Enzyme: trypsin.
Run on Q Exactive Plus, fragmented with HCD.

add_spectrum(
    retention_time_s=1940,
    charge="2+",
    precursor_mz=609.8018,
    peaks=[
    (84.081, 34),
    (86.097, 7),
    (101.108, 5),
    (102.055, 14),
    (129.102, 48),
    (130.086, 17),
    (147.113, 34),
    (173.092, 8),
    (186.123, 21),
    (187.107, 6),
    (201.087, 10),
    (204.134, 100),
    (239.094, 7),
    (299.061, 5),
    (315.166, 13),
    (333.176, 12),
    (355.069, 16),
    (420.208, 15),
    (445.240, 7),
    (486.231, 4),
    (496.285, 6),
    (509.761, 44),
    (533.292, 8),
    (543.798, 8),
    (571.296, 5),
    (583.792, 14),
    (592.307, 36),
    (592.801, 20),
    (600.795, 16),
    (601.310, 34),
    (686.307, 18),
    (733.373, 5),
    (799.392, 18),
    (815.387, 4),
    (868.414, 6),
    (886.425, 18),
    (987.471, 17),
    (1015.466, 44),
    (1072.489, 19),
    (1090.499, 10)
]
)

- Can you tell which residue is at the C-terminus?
  Lysine, symbol K.

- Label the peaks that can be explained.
  imm(K-NH3) (84.08), imm(L/I) (86.10), imm(K) (101.11), imm(E) (102.06), y1-H2O (129.10), y1-NH3 (130.09), y1 (147.11), a2 (173.09), y2-H2O (186.12), y2-NH3 (187.11), b2 (201.09), y2 (204.13), y3-H2O (315.17), y3 (333.18), y4 (420.21), y8²⁺ (445.24), b4 (486.23), y9²⁺ (509.76), y5 (533.29), parent-H2O²⁺ (600.80), b6 (686.31), y7 (733.37), b7 (799.39), b8-H2O (868.41), b8 (886.43), a9 (987.47), b9 (1015.47), b10 (1072.49)

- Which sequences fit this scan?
  1) AEERAELSEGK, 0.99